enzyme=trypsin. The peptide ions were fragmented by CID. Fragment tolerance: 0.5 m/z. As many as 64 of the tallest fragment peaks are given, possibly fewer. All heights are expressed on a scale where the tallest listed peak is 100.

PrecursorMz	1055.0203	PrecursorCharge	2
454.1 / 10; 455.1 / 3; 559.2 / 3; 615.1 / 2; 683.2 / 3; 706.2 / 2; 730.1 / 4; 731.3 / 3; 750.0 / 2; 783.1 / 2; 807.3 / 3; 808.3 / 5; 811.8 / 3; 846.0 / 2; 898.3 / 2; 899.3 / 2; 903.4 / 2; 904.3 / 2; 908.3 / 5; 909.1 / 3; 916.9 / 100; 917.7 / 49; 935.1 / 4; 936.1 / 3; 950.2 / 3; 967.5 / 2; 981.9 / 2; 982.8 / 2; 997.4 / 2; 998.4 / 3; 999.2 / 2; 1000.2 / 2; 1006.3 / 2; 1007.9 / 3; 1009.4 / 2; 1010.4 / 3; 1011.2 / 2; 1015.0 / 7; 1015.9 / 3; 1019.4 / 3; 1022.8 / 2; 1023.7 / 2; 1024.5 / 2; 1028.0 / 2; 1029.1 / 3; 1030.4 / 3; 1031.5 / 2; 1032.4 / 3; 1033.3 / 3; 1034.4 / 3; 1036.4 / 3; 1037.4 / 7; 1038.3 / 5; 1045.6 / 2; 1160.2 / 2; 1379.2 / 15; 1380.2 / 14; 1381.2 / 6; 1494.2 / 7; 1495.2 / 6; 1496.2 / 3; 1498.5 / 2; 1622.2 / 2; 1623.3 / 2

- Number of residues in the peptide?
  It contains 18 residues.

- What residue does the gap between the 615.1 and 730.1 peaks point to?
  The gap amounts to 115.0; the matching residue is aspartate (D) at residue mass 115.0.

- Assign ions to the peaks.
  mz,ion
559.2,y5
807.3,y7
935.1,y8
1379.2,y12
1494.2,y13
916.9,y16^2
998.4,y17^2
615.1,b5
730.1,b6
936.1,y8 iso1
1380.2,y12 iso1
1495.2,y13 iso1

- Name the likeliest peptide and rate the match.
  - LYPIQDPTMDQTFANNLK, probability 0.99

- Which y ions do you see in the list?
  y5, y7, y8, y12, y13, y16 and y17.

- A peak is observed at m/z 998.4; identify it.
  The peak at m/z 998.4 comes from y17^2, that is, the last 17 residues (YPIQDPTMDQTFANNLK), charge 2+.

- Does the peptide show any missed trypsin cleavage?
  Missed cleavages: none.

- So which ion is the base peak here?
  Ion: y16^2. m/z: 916.9. Corresponds to the last 16 residues (PIQDPTMDQTFANNLK), charge 2+.